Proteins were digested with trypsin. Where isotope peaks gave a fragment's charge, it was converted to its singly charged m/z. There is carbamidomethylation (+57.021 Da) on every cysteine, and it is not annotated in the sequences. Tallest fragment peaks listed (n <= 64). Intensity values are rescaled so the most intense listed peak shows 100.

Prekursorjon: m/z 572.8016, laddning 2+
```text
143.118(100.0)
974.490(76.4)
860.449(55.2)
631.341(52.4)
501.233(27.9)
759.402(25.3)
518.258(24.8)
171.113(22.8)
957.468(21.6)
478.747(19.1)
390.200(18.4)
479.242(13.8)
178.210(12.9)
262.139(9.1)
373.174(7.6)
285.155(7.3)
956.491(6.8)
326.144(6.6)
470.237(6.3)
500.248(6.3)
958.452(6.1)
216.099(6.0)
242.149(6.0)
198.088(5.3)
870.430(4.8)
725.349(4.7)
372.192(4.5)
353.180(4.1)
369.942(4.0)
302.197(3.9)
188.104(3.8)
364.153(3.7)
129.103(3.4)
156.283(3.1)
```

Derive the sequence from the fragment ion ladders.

With m/z 572.8016 and charge 2+, the precursor has a neutral mass of 1143.589 Da.

For the y series, read from the C-terminus and start from water plus a proton (19.018):
y2 262.139: +243.121 = a gap (could be D + K, or R + S, in either order)
y3 390.200: +128.061 = Q
y4 518.258: +128.058 = Q
y5 631.341: +113.083 = L/I
y6 759.402: +128.061 = Q
y7 860.449: +101.047 = T
y8 974.490: +114.041 = N
Interval from the last y ion to the full peptide (MH+): 170.11 = a gap (could be A + V, or G + L/I, in either order)

b series, N-terminal residue first, counted from a proton (1.007):
b2 171.113: +170.106 = a gap (could be A + V, or G + L/I, in either order)
b3 285.155: +114.042 = N

Together the steps give <170.106>NTQLQQ<243.121>, with each open stretch written as its mass. Any L could be I.

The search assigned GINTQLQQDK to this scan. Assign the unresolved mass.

170.106: GI, 170.106 by calculation
243.121: DK, 243.122 by calculation
The peptide's calculated mass is 1143.588 Da.

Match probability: 0.99
Peak assignments:
262.139 y2
390.200 y3
518.258 y4
631.341 y5
759.402 y6
860.449 y7
974.490 y8
171.113 b2
285.155 b3
129.103 y1-H2O
372.192 y3-H2O
373.174 y3-NH3
500.248 y4-H2O
501.233 y4-NH3
957.468 y8-NH3
478.747 y8-H2O++
143.118 a2
188.104 int NT-CO
198.088 int NT-H2O
216.099 int NT
242.149 int QL